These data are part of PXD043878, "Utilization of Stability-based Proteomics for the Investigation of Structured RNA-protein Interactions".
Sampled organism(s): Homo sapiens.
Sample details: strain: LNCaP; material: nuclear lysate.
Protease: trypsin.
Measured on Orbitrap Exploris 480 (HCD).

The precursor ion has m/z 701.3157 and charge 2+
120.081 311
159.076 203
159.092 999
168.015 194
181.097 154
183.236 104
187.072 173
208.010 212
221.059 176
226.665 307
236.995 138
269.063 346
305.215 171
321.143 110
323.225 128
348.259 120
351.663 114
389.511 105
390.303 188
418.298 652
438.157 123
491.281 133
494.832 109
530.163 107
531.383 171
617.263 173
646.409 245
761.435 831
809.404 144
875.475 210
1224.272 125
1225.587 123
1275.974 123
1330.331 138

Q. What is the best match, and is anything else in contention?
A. (+304.21)-ILDDWGETC(+45.99)
Match probability: 0.99
Could also be: none in contention

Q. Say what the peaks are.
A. GE-CO internal = 159.08 | Imm-W = 159.09 | y_1 = 168.02 | GE internal = 187.07 | y_2 = 269.06 | intact tag = 305.22 | a_1 = 390.30 | b_1 = 418.30 | b_2 = 531.38 | b_3 = 646.41 | b_4 = 761.44

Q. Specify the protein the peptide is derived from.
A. Mesencephalic astrocyte-derived neurotrophic factor (MANF, P55145), residues 143 to 151.

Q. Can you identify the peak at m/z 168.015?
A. The ion at m/z 168.015 is y_1, corresponding to the last residue (C), charge 1+.

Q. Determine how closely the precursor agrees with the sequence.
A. The calculated m/z equals 701.3211; accordingly, the error equals -7.7 ppm.